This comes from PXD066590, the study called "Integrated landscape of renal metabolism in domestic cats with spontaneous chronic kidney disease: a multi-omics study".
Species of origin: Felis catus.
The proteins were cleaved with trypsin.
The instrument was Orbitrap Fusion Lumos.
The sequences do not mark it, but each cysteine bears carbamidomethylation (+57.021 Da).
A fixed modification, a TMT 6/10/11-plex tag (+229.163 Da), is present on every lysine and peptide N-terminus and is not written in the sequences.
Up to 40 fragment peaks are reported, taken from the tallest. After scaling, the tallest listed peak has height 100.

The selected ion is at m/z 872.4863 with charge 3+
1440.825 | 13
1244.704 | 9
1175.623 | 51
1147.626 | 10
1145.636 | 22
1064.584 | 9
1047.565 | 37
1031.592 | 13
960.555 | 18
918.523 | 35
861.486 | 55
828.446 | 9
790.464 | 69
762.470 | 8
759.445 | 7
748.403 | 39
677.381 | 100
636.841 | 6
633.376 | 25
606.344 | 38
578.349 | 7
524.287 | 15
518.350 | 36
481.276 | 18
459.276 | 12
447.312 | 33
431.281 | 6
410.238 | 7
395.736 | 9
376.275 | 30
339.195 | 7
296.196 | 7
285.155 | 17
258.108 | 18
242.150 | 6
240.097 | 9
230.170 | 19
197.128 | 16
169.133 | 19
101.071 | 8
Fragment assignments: 376.275 (y1 +K), 447.312 (y2 +A), 518.350 (y3 +A), 633.376 (y4 +D), 748.403 (y5 +D), 861.486 (y6 +I), 960.555 (y7 +V), 1031.592 (y8 +A), 1145.636 (y9 +N), 1244.704 (y10 +V), 1440.825 (y12 +PV), 459.276 (b3 +ASA), 606.344 (b4 +F), 677.381 (b5 +A), 790.464 (b6 +L), 918.523 (b7 +Q), 1047.565 (b8 +E), 1175.623 (b9 +Q), 431.281 (a3), 578.349 (a4), 762.470 (a6), 1147.626 (a9), 169.133 (int. PV-CO), 197.128 (int. PV), 240.097 (int. QE-H2O), 242.150 (int. LQ), 258.108 (int. QE), 285.155 (int. VNA), 296.196 (int. PVV), 410.238 (int. PVVN), 481.276 (int. PVVNA), 101.071 (imm. Q), 230.170 (cleaved tag)
Best match: ASAFALQEQPVVNAVIDDAAK
Conf.: very strong, 99%
PTMs: only the fixed ones | Elemental formula: C111[13C]8H193N27[15N]2O36 | Mass error: -0.1 ppm | Share of listed intensity explained: 93% | Observed mass: 2614.437 Da